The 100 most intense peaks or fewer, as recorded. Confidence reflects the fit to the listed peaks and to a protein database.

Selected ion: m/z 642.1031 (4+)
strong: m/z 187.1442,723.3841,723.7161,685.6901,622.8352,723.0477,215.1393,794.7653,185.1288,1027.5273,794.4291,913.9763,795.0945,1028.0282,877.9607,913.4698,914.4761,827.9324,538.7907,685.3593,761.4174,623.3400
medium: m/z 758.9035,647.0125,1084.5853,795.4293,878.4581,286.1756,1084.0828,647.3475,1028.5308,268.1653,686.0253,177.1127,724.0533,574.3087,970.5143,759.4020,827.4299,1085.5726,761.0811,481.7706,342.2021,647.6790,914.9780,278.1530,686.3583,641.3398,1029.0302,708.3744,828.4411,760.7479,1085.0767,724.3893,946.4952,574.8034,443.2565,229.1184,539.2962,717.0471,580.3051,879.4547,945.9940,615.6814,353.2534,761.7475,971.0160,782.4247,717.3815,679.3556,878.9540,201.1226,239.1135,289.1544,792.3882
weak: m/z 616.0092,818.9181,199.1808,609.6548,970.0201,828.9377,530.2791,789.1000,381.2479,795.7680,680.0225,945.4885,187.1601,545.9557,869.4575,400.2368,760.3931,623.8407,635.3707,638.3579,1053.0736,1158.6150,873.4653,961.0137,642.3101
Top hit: AITLIDLATHTSGLPRLPTNMAMK (0.99)
Modified residues: none | Molecular formula: C112H193N31O33S2 | Theoretical neutral mass: 2564.3818 Da | Explained intensity: 75% | Bonds covered: 13 of 23 | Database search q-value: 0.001 | Source protein: Beta-lactamase family protein (CCNA_03603, A0A0H3CDJ1) | Location: 139-162 | Stretches of unproven order: A1-I2, S12-L14, P15-L17, P18-A22, M23-K24
Fragment assignments: {"187.1442": "int(IT-CO)", "723.3841": "y20^3 M+1", "723.7161": "y20^3 M+2", "685.6901": "y19^3 M+1", "723.0477": "y20^3", "215.1393": "int(IT)", "794.7653": "y22^3 M+1", "185.1288": "b2", "1027.5273": "y19^2", "794.4291": "y22^3", "913.9763": "y17^2 M+1", "795.0945": "y22^3 M+2", "1028.0282": "y19^2 M+1", "877.9607": "y16^2", "913.4698": "y17^2", "914.4761": "y17^2 M+2", "827.9324": "y15^2 M+1", "685.3593": "y19^3", "761.4174": "y21^3 M+2", "758.9035": "y14^2", "647.0125": "y18^3", "1084.5853": "y20^2 M+1", "795.4293": "y22^3 M+3", "878.4581": "y16^2 M+1", "286.1756": "b3", "1084.0828": "y20^2", "647.3475": "y18^3 M+1", "1028.5308": "y19^2 M+2", "268.1653": "b3-H2O", "686.0253": "y19^3 M+2", "724.0533": "y20^3 M+3", "759.4020": "y14^2 M+1", "827.4299": "y15^2", "761.0811": "y21^3 M+1", "342.2021": "int(LID)", "647.6790": "y18^3 M+2", "914.9780": "y17^2 M+3", "278.1530": "y2", "686.3583": "y19^3 M+3", "1029.0302": "y19^2 M+3", "708.3744": "y13^2", "828.4411": "y15^2 M+2", "760.7479": "y21^3", "229.1184": "int(ID)", "879.4547": "y16^2 M+3", "761.7475": "y21^3 M+3", "878.9540": "y16^2 M+2", "201.1226": "int(ID-CO)", "239.1135": "int(TH)", "792.3882": "y7", "818.9181": "y15-NH3^2", "970.0201": "y18^2", "828.9377": "y15^2 M+3", "381.2479": "b4-H2O", "869.4575": "y16-NH3^2", "1158.6150": "y10", "961.0137": "y18-H2O^2"}

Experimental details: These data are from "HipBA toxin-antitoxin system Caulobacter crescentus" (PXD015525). This one is from Caulobacter vibrioides NA1000. Recorded for this sample: strain: NA1000; material: cells; genotype: wild type; time: exponential phase; medium: PYE; extract: SCX fraction, IMAC phosphopeptide enrichment. Digestion of the proteins employed trypsin. MS/MS on Q Exactive, fragmentation by HCD.